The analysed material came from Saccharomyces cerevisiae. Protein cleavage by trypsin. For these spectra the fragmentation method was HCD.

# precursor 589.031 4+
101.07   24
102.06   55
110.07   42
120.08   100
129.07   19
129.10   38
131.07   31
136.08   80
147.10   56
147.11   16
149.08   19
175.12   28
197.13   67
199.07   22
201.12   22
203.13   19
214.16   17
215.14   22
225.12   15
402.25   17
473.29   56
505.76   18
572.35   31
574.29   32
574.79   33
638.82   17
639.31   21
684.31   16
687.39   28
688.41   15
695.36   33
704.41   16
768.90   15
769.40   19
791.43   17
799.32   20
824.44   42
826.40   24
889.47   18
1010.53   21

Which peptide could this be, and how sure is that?
QLEDSEDFLEHWHDVAGGIR (prob. 0.99)

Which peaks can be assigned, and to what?
mz,ion
101.07,a1
102.06,E immonium
110.07,H immonium
120.08,F immonium
129.07,internal AG
175.12,y1
214.16,a2
225.12,b2-NH3
402.25,y4
473.29,y5
505.76,y9++
572.35,y6
574.29,y10++
574.79,y10++ M+1
638.82,y11++
687.39,y7
695.36,y12++
768.90,y13++
769.40,y13++ M+1
799.32,b7-H2O
824.44,y8
826.40,y14++
1010.53,y9

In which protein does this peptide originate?
Glutathione S-transferase omega-like 2 (ECM4, P36156), residues 87 to 106.

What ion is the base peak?
Identity of m/z 120.08: F immonium - the immonium ion of phenylalanine.